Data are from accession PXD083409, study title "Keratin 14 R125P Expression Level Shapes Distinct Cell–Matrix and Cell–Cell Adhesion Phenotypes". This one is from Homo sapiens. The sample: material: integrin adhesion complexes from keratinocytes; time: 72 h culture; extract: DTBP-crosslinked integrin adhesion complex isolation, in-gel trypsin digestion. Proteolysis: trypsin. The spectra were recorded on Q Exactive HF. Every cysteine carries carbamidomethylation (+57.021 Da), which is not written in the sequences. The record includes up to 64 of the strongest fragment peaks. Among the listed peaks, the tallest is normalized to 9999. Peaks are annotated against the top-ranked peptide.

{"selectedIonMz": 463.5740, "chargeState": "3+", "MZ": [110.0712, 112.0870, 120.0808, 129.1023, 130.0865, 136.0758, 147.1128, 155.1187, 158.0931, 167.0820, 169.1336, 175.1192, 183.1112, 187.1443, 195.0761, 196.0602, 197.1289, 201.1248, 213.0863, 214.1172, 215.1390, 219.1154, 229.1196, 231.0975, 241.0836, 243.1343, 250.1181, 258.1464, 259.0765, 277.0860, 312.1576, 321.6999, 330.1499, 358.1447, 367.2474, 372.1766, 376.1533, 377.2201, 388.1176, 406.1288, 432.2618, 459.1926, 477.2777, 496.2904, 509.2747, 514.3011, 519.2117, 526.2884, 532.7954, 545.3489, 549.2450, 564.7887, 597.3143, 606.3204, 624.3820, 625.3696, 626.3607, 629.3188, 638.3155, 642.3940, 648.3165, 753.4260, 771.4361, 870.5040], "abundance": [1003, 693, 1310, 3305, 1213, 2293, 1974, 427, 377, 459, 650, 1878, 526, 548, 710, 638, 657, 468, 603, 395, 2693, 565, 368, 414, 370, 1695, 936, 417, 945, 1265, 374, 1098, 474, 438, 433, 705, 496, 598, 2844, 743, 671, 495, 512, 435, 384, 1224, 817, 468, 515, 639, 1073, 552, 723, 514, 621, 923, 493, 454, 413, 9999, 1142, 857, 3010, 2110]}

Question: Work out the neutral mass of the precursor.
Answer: 1387.700 Da = 3 × (m/z − 1.00728).

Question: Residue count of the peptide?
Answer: A total of 11 residues.

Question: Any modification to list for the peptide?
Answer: Yes. Present: oxidation on M4.

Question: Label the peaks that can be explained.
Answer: 112.0870: R-NH3 immonium, 129.1023: y1-H2O, 130.0865: y1-NH3, 147.1128: y1, 201.1248: int. VE-CO, 215.1390: a2, 229.1196: int. VE, 243.1343: b2, 258.1464: y2-H2O, 259.0765: int. EM[+15.9949]-H2O, 277.0860: int. EM[+15.9949], 321.6999: y5²⁺, 358.1447: int. EM[+15.9949]V-H2O, 367.2474: int. PLR, 372.1766: b3, 376.1533: int. EM[+15.9949]V, 377.2201: y6-H2O²⁺, 388.1176: int. EEM[+15.9949]-H2O, 406.1288: int. EEM[+15.9949], 477.2777: y8-CH4SO²⁺, 496.2904: int. EPLR, 509.2747: y8²⁺, 519.2117: b4, 564.7887: y9-H2O²⁺, 606.3204: y10-CH4SO²⁺, 624.3820: y5-H2O, 625.3696: y5-NH3, 638.3155: y10²⁺, 642.3940: y5, 753.4260: y6-H2O, 771.4361: y6, 870.5040: y7

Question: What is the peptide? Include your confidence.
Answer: IEEM[+15.9949]VEPLREK (0.99)

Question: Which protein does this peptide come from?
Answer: UDP-glucuronic acid decarboxylase 1 (UXS1, Q8NBZ7), residues 55 to 65.

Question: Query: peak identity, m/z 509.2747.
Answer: Ion: y8²⁺. m/z: 509.2747. Corresponds to the last 8 residues (MVEPLREK), charge 2+.

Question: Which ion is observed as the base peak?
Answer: Peak m/z 642.3940 -> y5: the last 5 residues (PLREK), charge 1+.

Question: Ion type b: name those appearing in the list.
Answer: b2, b3 and b4.